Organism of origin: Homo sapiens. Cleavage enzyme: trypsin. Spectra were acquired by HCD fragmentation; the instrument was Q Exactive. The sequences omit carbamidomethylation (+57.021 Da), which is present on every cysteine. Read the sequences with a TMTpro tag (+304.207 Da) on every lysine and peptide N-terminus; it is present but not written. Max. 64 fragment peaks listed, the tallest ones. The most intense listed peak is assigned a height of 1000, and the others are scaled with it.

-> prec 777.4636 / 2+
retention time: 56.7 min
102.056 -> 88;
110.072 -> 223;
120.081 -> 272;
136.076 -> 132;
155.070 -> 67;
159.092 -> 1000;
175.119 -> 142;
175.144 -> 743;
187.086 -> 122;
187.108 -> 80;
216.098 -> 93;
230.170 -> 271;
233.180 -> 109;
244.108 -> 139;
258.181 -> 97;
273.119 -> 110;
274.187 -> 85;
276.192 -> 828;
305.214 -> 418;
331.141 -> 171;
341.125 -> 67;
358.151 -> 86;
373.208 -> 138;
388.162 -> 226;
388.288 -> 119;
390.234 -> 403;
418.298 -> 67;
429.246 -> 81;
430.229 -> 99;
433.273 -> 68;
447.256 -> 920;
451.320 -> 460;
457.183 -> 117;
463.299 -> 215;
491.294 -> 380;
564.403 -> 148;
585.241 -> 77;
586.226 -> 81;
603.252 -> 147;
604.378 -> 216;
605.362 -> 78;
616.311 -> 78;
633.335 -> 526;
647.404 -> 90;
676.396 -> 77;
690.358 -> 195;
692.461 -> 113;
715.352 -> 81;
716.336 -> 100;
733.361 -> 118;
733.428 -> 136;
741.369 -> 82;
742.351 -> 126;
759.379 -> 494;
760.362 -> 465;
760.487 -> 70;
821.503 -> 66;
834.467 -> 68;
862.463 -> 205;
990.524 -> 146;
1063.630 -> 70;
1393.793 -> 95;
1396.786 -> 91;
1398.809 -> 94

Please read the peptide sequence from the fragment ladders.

Given a precursor m/z of 777.4636 and a charge of 2+, the neutral mass equals 1552.913 Da.

The y ions, taken from the C-terminus, build up from water plus a proton (19.018):
y1 451.320: +432.302 = K(+304.21)
y2 564.403: +113.083 = L/I
y3 692.461: +128.058 = Q
y4 821.503: +129.042 = E
y6 1063.630: +242.127 = possibly E + L/I
Spacing between the final y ion and MH+: 490.29 = W with the terminal +304.21

b ions in order from the N-terminus, measured from a proton (1.007):
b1 491.294: +490.287 = W with the terminal +304.21
b2 604.378: +113.084 = L/I
b4 862.463: +258.085 = a mass that would fit E + E
b5 990.524: +128.061 = Q
MH+ - H2O - last b ion: 545.39 = possibly K(+304.21) + L/I

Across the two ladders, b 604.378 to the complement of y 821.503: 129.05 = E

The matching sequence is WLEEQLK, which has a calculated mass of 1552.911 Da. Note that the steps do not separate L from I.

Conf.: confident
Fragment matches: imm(W) (159.092) | y1 (451.320) | whole tag (305.214) | b1 (491.294) | b2 (604.378) | a1 (463.299) | b4 (862.463) | y2 (564.403) | b5 (990.524) | y3 (692.461) | imm(E) (102.056) | y6 (1063.630) | a4 (834.467) | y4 (821.503)